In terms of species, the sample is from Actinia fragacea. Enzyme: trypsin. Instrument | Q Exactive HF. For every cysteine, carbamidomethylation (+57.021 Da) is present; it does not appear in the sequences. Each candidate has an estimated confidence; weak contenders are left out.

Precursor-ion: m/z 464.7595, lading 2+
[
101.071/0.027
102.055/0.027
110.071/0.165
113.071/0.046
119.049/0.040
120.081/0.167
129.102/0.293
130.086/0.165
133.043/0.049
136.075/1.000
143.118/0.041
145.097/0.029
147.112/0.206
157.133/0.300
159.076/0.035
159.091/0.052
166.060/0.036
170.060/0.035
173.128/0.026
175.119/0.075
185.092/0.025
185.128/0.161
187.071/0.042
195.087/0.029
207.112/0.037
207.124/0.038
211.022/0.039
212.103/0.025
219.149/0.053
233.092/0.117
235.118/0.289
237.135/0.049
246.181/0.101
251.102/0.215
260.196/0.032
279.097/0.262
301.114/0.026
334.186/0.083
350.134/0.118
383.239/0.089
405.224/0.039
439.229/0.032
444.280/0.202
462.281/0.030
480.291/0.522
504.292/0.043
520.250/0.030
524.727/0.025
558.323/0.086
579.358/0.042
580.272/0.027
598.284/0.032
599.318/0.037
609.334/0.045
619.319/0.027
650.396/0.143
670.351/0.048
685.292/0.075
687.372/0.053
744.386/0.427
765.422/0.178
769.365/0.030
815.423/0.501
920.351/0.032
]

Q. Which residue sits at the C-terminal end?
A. K, that is, lysine.

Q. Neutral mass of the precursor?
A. The calculation (m/z − 1.00728) × 2 returns 927.504 Da.

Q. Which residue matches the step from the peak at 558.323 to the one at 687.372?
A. The residue mass of glutamate (E) is 129.043, which matches the gap of 129.049.

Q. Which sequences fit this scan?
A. IAGENPSLK
Probability: 0.99
Other contenders: none close

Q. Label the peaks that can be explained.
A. [(102.055, "immonium E"), (129.102, "y1-H2O"), (130.086, "y1-NH3"), (147.112, "y1"), (157.133, "a2"), (185.128, "b2"), (260.196, "y2"), (301.114, "internal GEN"), (444.280, "y4"), (558.323, "y5"), (687.372, "y6"), (744.386, "y7"), (815.423, "y8")]
Probable second peptide in the scan: YDAVPHVK (2+, m/z 464.75): y2 246.181, b2 279.097, b3 350.134, y3 383.239, y4 480.291, y5 579.358, y6 650.396, y7 765.422